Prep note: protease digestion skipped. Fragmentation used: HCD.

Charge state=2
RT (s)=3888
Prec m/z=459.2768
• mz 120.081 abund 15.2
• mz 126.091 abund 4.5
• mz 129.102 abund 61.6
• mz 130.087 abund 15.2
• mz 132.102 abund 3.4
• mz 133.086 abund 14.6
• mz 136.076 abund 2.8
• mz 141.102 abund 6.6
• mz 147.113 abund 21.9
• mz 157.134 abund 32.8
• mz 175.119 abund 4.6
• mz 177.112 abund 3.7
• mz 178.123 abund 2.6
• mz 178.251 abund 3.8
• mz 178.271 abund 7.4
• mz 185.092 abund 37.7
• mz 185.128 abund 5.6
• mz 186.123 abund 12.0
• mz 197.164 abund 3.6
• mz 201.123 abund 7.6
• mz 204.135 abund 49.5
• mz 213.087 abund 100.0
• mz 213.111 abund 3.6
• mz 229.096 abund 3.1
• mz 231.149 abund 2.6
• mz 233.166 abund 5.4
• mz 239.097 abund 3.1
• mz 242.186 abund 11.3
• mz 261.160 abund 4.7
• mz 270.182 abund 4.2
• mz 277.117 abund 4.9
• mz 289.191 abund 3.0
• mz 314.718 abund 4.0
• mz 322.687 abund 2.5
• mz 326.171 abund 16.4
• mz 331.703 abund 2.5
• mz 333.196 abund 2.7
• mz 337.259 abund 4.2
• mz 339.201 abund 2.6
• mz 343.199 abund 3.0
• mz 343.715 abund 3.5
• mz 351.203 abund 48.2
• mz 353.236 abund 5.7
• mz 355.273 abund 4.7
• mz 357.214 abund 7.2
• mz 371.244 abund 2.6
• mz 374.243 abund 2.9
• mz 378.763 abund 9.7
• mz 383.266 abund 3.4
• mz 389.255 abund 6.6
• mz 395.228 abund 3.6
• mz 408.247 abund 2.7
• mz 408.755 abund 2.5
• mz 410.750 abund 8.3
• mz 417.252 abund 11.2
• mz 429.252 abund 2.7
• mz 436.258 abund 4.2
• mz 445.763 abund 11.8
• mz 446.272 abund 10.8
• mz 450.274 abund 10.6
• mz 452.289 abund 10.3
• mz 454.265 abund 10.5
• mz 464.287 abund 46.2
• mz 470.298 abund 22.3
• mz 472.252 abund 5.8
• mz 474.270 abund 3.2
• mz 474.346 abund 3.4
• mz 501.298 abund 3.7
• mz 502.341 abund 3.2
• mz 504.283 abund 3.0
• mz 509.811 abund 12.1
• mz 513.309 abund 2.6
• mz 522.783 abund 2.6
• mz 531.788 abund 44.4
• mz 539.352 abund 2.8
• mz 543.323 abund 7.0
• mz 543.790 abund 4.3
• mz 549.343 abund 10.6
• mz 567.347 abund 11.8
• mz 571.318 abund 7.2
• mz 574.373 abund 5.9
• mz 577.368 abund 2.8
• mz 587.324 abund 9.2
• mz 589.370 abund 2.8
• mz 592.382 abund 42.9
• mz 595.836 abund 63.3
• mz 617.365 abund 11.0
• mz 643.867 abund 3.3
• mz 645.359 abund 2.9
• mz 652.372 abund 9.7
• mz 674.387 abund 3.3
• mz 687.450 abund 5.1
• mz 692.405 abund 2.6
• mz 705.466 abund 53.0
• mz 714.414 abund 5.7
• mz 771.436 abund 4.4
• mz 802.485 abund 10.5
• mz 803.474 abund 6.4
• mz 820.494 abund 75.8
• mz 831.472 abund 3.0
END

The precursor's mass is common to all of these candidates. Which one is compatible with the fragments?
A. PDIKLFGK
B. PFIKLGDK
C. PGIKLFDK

A fits best. How many b and y ions match? 15 for A, 4 for B and 4 for C.

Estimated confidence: secure
Interpreted peaks: 147.11 (y1 +K), 204.14 (y2 +G), 351.20 (y3 +F), 464.29 (y4 +L), 592.38 (y5 +K), 705.47 (y6 +I), 353.24 (y6++), 820.49 (y7 +D), 410.75 (y7++), 213.09 (b2 +PD), 326.17 (b3 +I), 454.27 (b4 +K), 567.35 (b5 +L), 714.41 (b6 +F), 771.44 (b7 +G), 129.10 (y1-H2O), 130.09 (y1-NH3), 186.12 (y2-H2O), 802.49 (y7-H2O), 803.47 (y7-NH3), 436.26 (b4-H2O), 549.34 (b5-H2O), 185.09 (a2), 539.35 (a5), 450.27 (precursor-H2O++), 233.17 (LF-CO internal), 242.19 (IK internal), 261.16 (LF internal), 355.27 (IKL internal), 357.21 (DIK internal), 389.26 (KLF internal), 470.30 (DIKL internal), 502.34 (IKLF internal), 120.08 (immonium F)